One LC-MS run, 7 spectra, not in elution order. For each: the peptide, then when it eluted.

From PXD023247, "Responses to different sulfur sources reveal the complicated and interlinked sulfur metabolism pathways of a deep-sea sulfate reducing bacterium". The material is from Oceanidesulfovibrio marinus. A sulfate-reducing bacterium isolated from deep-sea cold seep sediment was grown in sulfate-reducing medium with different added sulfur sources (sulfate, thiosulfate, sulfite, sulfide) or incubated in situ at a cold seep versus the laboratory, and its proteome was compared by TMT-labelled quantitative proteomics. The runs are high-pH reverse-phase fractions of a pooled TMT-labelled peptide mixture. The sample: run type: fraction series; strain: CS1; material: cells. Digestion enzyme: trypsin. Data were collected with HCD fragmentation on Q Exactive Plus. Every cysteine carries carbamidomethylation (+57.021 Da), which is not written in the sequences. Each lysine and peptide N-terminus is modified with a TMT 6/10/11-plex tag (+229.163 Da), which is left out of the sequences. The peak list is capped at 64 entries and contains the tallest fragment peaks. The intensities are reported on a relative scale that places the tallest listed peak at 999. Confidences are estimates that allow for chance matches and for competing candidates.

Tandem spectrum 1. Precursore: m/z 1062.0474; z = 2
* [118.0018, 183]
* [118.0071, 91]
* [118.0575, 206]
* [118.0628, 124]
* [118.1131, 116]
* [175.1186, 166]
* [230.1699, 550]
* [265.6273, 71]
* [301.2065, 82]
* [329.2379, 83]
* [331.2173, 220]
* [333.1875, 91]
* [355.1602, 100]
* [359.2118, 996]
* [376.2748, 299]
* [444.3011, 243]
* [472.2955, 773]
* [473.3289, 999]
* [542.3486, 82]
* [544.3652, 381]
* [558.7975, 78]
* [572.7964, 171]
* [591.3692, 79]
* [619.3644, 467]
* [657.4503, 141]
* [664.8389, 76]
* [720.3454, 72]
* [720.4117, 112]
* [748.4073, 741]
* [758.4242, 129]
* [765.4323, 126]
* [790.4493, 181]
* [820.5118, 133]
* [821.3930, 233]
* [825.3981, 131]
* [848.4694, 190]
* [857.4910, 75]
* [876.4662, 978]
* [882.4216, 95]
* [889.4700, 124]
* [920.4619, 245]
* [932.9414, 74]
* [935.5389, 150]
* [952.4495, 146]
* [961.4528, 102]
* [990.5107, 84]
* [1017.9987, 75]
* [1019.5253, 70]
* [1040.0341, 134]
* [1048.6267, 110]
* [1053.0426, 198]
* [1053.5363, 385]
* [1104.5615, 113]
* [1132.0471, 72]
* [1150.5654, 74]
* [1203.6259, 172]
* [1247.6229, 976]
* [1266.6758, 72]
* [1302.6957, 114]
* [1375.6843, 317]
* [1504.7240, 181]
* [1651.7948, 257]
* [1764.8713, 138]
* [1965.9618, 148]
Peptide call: EIFEQPMVVTNCLTGR, confident, 99%
Ions assigned:
m/z 175.1186: y1
m/z 333.1875: y3
m/z 720.3454: y6
m/z 821.3930: y7
m/z 920.4619: y8
m/z 1019.5253: y9
m/z 1150.5654: y10
m/z 1247.6229: y11
m/z 1375.6843: y12
m/z 1504.7240: y13
m/z 1651.7948: y14
m/z 1764.8713: y15
m/z 359.2118: b1
m/z 472.2955: b2
m/z 619.3644: b3
m/z 748.4073: b4
m/z 876.4662: b5
m/z 1104.5615: b7
m/z 1203.6259: b8
m/z 1302.6957: b9
m/z 331.2173: a1
m/z 444.3011: a2
m/z 591.3692: a3
m/z 720.4117: a4
m/z 848.4694: a5
m/z 1053.0426: prec-H2O 2+
m/z 1053.5363: prec-NH3 2+
m/z 355.1602: internal EQP
m/z 230.1699: intact tag
Elution time: 47.7 minutes

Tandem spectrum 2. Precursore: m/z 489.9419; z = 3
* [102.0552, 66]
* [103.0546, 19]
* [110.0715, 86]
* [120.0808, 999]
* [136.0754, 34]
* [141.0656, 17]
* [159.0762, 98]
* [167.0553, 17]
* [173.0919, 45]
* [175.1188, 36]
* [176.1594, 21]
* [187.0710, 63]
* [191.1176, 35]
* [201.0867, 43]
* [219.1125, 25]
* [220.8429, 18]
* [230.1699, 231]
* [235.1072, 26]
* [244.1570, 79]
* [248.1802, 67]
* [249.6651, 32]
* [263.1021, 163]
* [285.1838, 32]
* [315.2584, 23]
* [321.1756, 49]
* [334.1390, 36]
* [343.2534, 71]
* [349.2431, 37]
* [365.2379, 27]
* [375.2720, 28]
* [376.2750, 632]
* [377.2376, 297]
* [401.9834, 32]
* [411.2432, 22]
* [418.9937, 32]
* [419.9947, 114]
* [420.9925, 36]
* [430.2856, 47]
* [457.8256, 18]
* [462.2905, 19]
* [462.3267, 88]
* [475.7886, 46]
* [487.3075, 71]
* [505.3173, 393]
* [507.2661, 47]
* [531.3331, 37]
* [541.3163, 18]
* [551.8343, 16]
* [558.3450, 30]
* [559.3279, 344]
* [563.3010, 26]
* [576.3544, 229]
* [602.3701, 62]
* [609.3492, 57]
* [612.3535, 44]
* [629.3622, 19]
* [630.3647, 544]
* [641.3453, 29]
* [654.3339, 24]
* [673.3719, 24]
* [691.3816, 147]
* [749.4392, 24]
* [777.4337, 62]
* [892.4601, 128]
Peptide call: LSEAFDAEK, confident, 99%
Ions assigned:
m/z 376.2750: y1
m/z 505.3173: y2
m/z 576.3544: y3
m/z 691.3816: y4
m/z 343.2534: b1
m/z 430.2856: b2
m/z 559.3279: b3
m/z 630.3647: b4
m/z 777.4337: b5
m/z 892.4601: b6
m/z 487.3075: y2-H2O
m/z 244.1570: y2-H2O 2+
m/z 558.3450: y3-H2O
m/z 673.3719: y4-H2O
m/z 541.3163: b3-H2O
m/z 612.3535: b4-H2O
m/z 315.2584: a1
m/z 531.3331: a3
m/z 602.3701: a4
m/z 749.4392: a5
m/z 159.0762: internal DA-CO
m/z 173.0919: internal EA-CO
m/z 187.0710: internal DA
m/z 191.1176: internal AF-CO
m/z 201.0867: internal EA
m/z 219.1125: internal AF
m/z 235.1072: internal FD-CO
m/z 263.1021: internal FD
m/z 334.1390: internal AFD
m/z 102.0552: immonium E
m/z 120.0808: immonium F
m/z 230.1699: intact tag
Elution time: 34.0 minutes

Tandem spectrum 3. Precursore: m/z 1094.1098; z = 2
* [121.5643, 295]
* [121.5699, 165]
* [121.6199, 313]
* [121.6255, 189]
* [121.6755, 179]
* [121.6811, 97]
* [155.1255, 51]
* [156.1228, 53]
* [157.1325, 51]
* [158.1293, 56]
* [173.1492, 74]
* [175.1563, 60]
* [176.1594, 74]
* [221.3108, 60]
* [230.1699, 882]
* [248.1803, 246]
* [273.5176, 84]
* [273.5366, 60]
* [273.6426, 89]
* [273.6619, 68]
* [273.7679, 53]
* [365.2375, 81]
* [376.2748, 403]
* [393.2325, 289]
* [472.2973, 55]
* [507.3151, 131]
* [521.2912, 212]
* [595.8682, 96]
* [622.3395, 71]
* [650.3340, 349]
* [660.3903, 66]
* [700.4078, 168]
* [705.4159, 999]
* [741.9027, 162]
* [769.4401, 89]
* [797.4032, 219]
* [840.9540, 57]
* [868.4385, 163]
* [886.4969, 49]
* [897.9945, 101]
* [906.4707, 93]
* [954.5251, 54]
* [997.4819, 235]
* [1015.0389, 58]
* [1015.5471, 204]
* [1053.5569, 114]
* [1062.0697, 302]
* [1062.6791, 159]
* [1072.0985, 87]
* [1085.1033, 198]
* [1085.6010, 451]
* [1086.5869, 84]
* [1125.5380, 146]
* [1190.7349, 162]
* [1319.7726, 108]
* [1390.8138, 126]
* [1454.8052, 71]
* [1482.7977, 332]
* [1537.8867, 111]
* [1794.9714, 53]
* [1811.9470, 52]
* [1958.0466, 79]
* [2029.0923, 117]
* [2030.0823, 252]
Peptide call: YQEFAEQKPTMK, confident, 99%
Ions assigned:
m/z 376.2748: y1
m/z 507.3151: y2
m/z 705.4159: y4
m/z 1062.6791: y5
m/z 1190.7349: y6
m/z 595.8682: y6 2+
m/z 1319.7726: y7
m/z 660.3903: y7 2+
m/z 1390.8138: y8
m/z 1537.8867: y9
m/z 769.4401: y9 2+
m/z 1794.9714: y11
m/z 897.9945: y11 2+
m/z 393.2325: b1
m/z 521.2912: b2
m/z 650.3340: b3
m/z 797.4032: b4
m/z 868.4385: b5
m/z 997.4819: b6
m/z 1125.5380: b7
m/z 1482.7977: b8
m/z 741.9027: b8 2+
m/z 840.9540: b10 2+
m/z 1811.9470: b11
m/z 906.4707: b11 2+
m/z 365.2375: a1
m/z 622.3395: a3
m/z 1454.8052: a8
m/z 1085.1033: prec-H2O 2+
m/z 1085.6010: prec-NH3 2+
m/z 230.1699: intact tag
Elution time: 30.6 minutes

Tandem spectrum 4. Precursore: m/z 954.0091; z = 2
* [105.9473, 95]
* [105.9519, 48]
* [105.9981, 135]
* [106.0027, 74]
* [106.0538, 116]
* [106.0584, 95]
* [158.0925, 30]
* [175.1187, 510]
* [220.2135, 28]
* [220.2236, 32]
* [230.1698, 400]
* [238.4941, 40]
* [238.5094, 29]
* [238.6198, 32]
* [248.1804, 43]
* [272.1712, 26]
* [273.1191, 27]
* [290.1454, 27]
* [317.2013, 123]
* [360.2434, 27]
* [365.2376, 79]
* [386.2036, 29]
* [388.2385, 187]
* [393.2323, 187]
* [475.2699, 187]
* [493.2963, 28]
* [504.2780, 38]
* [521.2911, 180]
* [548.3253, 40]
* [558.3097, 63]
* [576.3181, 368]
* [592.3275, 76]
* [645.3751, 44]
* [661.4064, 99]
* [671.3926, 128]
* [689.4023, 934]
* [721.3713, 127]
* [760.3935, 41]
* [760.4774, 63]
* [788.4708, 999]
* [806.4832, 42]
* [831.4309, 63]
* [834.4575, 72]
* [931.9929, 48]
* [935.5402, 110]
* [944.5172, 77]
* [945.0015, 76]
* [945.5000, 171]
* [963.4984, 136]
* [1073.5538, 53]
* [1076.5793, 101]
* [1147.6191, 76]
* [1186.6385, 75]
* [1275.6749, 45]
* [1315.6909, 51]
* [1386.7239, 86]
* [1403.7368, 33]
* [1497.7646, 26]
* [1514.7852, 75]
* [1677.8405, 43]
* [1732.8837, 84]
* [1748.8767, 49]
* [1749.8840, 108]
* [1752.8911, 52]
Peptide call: YQAELEIAQQTLDR, confident, 99%
Ions assigned:
m/z 175.1187: y1
m/z 290.1454: y2
m/z 504.2780: y4
m/z 760.3935: y6
m/z 831.4309: y7
m/z 944.5172: y8
m/z 1073.5538: y9
m/z 1186.6385: y10
m/z 1315.6909: y11
m/z 1386.7239: y12
m/z 1514.7852: y13
m/z 393.2323: b1
m/z 521.2911: b2
m/z 592.3275: b3
m/z 721.3713: b4
m/z 834.4575: b5
m/z 963.4984: b6
m/z 1076.5793: b7
m/z 1147.6191: b8
m/z 1275.6749: b9
m/z 1403.7368: b10
m/z 1732.8837: b13
m/z 158.0925: y1-NH3
m/z 273.1191: y2-NH3
m/z 386.2036: y3-NH3
m/z 1497.7646: y13-NH3
m/z 365.2376: a1
m/z 493.2963: a2
m/z 945.0015: prec-H2O 2+
m/z 945.5000: prec-NH3 2+
m/z 230.1698: intact tag
Elution time: 43.3 minutes

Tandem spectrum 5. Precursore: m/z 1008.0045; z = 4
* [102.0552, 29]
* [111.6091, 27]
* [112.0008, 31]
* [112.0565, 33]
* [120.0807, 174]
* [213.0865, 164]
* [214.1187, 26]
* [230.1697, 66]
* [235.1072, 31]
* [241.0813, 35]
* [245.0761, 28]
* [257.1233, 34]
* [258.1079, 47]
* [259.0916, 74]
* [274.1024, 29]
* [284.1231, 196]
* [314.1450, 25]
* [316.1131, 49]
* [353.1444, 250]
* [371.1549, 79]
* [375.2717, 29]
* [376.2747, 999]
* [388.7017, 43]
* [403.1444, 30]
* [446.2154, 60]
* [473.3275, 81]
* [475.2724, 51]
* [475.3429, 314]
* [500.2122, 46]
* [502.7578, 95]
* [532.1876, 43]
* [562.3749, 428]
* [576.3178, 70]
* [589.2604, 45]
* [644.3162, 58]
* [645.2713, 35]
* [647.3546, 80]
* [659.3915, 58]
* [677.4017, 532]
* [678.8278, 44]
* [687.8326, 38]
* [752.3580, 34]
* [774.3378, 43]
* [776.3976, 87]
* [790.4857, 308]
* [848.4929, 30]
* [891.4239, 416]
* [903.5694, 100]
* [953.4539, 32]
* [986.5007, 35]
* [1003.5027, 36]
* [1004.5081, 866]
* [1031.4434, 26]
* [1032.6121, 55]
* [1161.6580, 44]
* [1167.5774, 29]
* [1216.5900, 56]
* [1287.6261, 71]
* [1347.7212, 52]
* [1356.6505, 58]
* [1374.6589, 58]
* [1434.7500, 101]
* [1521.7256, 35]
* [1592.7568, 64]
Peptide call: SSATAEDLPDASFAGQQESFLNVSGEEELLDSVK, confident, 99%
Ions assigned:
m/z 376.2747: y1
m/z 475.3429: y2
m/z 562.3749: y3
m/z 677.4017: y4
m/z 790.4857: y5
m/z 903.5694: y6
m/z 1032.6121: y7
m/z 1161.6580: y8
m/z 1347.7212: y10
m/z 1434.7500: y11
m/z 475.2724: b3
m/z 576.3178: b4
m/z 647.3546: b5
m/z 776.3976: b6
m/z 891.4239: b7
m/z 1004.5081: b8
m/z 1216.5900: b10
m/z 1287.6261: b11
m/z 1374.6589: b12
m/z 1521.7256: b13
m/z 1592.7568: b14
m/z 659.3915: y4-H2O
m/z 986.5007: b8-H2O
m/z 1356.6505: b12-H2O
m/z 1003.5027: prec-H2O 4+
m/z 213.0865: internal PD
m/z 214.1187: internal NV
m/z 235.1072: internal SF
m/z 241.0813: internal EE-H2O
m/z 245.0761: internal ED
m/z 257.1233: internal QQ
m/z 258.1079: internal QE
m/z 259.0916: internal EE
m/z 274.1024: internal DAS
m/z 284.1231: internal PDA
m/z 314.1450: internal GQQ
m/z 316.1131: internal AED
m/z 371.1549: internal PDAS
m/z 403.1444: internal SGEE
m/z 589.2604: internal PDASFA
m/z 102.0552: immonium E
m/z 120.0807: immonium F
m/z 230.1697: intact tag
Elution time: 56.3 minutes

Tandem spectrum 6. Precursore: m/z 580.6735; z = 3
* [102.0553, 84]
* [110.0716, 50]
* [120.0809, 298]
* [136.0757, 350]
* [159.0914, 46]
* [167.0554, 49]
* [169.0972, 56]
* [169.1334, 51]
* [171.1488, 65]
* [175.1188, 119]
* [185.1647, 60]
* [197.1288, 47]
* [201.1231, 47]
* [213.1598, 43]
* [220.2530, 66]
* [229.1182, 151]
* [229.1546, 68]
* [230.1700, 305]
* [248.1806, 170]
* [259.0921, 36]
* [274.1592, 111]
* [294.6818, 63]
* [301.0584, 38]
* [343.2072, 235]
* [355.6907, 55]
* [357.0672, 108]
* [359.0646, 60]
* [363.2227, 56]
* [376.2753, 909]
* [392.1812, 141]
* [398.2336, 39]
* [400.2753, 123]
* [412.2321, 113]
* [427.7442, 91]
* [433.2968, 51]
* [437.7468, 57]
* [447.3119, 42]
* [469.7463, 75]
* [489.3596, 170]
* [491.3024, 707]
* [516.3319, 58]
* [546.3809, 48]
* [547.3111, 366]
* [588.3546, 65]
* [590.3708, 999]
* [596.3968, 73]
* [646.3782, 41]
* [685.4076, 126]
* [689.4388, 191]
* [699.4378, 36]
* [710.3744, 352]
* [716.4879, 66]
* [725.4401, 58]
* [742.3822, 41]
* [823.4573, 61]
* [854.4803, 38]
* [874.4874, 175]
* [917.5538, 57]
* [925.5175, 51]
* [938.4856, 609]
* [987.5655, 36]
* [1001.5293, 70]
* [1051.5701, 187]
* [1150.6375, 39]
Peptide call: GLM[+15.9949]YLDLVVDK, confident, 99%
Ions assigned:
m/z 376.2753: y1
m/z 491.3024: y2
m/z 590.3708: y3
m/z 689.4388: y4
m/z 917.5538: y6
m/z 400.2753: b2
m/z 547.3111: b3
m/z 710.3744: b4
m/z 823.4573: b5
m/z 938.4856: b6
m/z 1051.5701: b7
m/z 1150.6375: b8
m/z 646.3782: b4-CH4SO
m/z 874.4874: b6-CH4SO
m/z 987.5655: b7-CH4SO
m/z 185.1647: internal LV-CO
m/z 201.1231: internal LD-CO
m/z 213.1598: internal LV
m/z 229.1182: internal LD
m/z 392.1812: internal YLD
m/z 136.0757: immonium Y
m/z 230.1700: intact tag
Elution time: 53.3 minutes

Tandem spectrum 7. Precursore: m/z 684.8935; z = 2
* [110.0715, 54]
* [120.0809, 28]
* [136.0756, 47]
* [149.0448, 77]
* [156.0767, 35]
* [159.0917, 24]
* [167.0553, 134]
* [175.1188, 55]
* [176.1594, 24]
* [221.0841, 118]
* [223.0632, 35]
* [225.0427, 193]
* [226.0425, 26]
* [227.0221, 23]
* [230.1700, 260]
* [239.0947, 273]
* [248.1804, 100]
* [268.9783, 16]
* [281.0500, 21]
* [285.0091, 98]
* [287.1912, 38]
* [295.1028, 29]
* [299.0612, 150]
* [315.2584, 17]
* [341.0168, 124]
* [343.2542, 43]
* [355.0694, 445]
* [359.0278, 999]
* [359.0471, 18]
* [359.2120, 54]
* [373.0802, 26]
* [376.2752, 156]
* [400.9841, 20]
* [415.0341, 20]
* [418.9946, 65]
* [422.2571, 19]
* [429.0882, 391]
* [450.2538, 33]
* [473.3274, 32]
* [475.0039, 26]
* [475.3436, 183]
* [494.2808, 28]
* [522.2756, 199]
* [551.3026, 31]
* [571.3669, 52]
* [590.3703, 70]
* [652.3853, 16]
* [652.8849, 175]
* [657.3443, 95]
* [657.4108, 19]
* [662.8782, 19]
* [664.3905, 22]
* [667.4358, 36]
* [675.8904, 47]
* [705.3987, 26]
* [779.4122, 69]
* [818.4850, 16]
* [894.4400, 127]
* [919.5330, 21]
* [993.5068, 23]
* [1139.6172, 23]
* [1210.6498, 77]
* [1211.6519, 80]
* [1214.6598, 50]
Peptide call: GYTLDDVK, confident, 99%
Ions assigned:
m/z 376.2752: y1
m/z 475.3436: y2
m/z 590.3703: y3
m/z 705.3987: y4
m/z 818.4850: y5
m/z 919.5330: y6
m/z 287.1912: b1
m/z 450.2538: b2
m/z 551.3026: b3
m/z 664.3905: b4
m/z 779.4122: b5
m/z 894.4400: b6
m/z 993.5068: b7
m/z 422.2571: a2
m/z 675.8904: prec-H2O 2+
m/z 136.0756: immonium Y
m/z 230.1700: intact tag
Elution time: 30.3 minutes